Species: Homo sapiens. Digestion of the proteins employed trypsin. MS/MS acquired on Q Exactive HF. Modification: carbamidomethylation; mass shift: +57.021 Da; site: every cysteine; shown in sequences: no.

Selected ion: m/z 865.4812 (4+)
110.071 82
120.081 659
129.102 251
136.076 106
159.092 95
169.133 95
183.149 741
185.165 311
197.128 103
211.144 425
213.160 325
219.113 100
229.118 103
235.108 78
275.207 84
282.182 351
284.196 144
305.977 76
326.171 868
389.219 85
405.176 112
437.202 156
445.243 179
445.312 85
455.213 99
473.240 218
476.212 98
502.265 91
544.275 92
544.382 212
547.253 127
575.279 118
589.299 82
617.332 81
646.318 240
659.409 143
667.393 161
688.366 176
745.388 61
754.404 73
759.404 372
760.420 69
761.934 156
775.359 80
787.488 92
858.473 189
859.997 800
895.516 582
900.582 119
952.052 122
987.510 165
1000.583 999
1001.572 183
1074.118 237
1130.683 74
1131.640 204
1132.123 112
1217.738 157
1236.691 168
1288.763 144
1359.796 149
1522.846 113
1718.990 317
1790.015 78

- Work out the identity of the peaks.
  120.081 immonium F | 129.102 y1-H2O | 136.076 immonium Y | 169.133 int(PV-CO) | 183.149 int(PI-CO) | 185.165 a2 | 197.128 int(PV) | 211.144 int(PI) | 213.160 b2 | 219.113 int(AF) | 229.118 int(VE) | 235.108 int(YA) | 275.207 y2 | 282.182 int(PIA) | 284.196 b3 | 326.171 int(VEP) | 389.219 int(VAFA) | 405.176 int(AFAD) | 445.312 y4 | 455.213 int(EPID) | 473.240 int(PIDF) | 502.265 int(PVYAA) | 544.382 y5 | 589.299 int(PVYAAS) | 617.332 b6 | 659.409 y6 | 667.393 y19³⁺ | 688.366 b7 | 759.404 b8 | 761.934 y14²⁺ | 858.473 b9 | 859.997 y16²⁺ | 895.516 y17²⁺ | 900.582 y8 | 952.052 y18²⁺ | 987.510 b10 | 1000.583 y19²⁺ | 1074.118 y20²⁺ | 1130.683 y10 | 1131.640 y21²⁺ | 1217.738 y11 | 1236.691 y23²⁺ | 1288.763 y12 | 1359.796 y13 | 1522.846 y14 | 1718.990 y16 | 1790.015 y17

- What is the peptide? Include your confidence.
    IVAFADAAVEPIDFPIAPVYAASMVLKDVGLKK: 99%